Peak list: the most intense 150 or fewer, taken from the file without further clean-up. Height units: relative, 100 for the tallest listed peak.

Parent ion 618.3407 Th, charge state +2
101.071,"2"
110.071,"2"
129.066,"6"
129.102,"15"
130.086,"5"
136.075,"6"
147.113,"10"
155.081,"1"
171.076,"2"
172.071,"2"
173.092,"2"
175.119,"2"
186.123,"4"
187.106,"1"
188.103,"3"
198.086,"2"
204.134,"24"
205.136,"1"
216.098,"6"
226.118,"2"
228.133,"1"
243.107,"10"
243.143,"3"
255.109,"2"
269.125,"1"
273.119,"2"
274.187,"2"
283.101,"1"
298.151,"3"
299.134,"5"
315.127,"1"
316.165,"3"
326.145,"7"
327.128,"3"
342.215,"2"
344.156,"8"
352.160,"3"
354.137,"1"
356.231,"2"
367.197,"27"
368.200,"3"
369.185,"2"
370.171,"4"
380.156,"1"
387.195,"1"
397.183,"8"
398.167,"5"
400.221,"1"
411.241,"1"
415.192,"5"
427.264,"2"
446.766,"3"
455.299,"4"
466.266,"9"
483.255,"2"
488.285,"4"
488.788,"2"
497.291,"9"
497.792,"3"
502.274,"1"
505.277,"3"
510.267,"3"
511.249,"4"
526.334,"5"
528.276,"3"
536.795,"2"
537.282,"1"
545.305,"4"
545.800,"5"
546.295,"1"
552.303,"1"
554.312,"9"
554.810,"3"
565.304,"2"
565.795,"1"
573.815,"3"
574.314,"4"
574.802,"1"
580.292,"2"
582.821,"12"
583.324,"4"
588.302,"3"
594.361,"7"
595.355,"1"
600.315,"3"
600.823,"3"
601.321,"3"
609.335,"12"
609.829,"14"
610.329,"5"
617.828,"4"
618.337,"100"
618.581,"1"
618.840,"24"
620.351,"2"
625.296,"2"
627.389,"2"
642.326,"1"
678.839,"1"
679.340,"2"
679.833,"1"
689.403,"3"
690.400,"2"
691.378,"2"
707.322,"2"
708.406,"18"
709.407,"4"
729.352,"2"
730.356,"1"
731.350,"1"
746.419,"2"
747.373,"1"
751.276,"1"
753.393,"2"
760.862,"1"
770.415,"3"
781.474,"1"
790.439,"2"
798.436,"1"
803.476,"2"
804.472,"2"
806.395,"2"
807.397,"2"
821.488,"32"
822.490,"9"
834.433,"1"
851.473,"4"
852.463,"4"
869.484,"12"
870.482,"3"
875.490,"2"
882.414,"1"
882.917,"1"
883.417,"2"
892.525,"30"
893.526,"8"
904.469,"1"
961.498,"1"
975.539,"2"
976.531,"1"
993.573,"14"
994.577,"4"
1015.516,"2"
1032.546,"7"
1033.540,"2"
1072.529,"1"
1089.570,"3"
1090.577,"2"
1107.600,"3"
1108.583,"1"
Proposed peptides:
  AGNTALNKVYGK - confident
Elemental formula: C54H90N16O17; Intensity explained: 83%; Backbone bonds with an ion: 11 of 11; Neutral mass: 1234.667 Da
Identified fragments: 101.071 a2 | 129.066 b2 | 129.102 y1-H2O | 130.086 y1-NH3 | 136.075 immonium Y | 147.113 y1 | 155.081 internal TA-H2O | 172.071 internal GN | 173.092 internal TA | 186.123 y2-H2O | 187.106 y2-NH3 | 188.103 internal NT-CO | 198.086 internal NT-H2O | 204.134 y2 | 205.136 y2+i | 216.098 internal NT | 228.133 internal LN | 243.107 b3 | 243.143 internal NK | 255.109 internal GNT-H2O | 273.119 internal GNT | 326.145 b4-H2O | 327.128 b4-NH3 | 342.215 internal NKV | 344.156 b4 | 356.231 internal LNK | 367.197 y3 | 368.200 y3+i | 387.195 a5 | 397.183 b5-H2O | 398.167 b5-NH3 | 400.221 internal NTAL | 415.192 b5 | 427.264 internal ALNK | 446.766 y8^2 | 455.299 internal LNKV | 466.266 y4 | 488.285 y9-H2O^2 | 488.788 y9-H2O^2+i | 497.291 y9^2 | 497.792 y9^2+i | 505.277 internal NKVY | 510.267 b6-H2O | 511.249 b6-NH3 | 528.276 b6 | 545.305 y10-H2O^2 | 545.800 y10-NH3^2 | 554.312 y10^2 | 554.810 y10^2+i | 573.815 y11-H2O^2 | 574.314 y11-NH3^2 | 582.821 y11^2 | 583.324 y11^2+i | 594.361 y5 | 609.335 precursor-H2O^2 | 609.829 precursor-NH3^2 | 610.329 precursor-NH3^2+i | 618.337 precursor^2 | 618.840 precursor^2+i | 625.296 b7-NH3 | 642.326 b7 | 691.378 y6-NH3 | 708.406 y6 | 709.407 y6+i | 753.393 b8-NH3 | 770.415 b8 | 821.488 y7 | 822.490 y7+i | 851.473 b9-H2O | 852.463 b9-NH3 | 869.484 b9 | 870.482 b9+i | 875.490 y8-NH3 | 892.525 y8 | 893.526 y8+i | 993.573 y9 | 994.577 y9+i | 1015.516 b10-NH3 | 1032.546 b10 | 1033.540 b10+i | 1089.570 b11 | 1090.577 b11+i

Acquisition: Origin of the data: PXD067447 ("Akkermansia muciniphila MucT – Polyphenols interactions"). The sample derives from Akkermansia muciniphila ATCC BAA-835. Sample conditions: strain: MucT (ATCC BAA-835); material: cells; medium: basal medium; treatment: vehicle control; time: 21 h. Digest: trypsin. Run on Orbitrap Exploris 480, fragmented with HCD.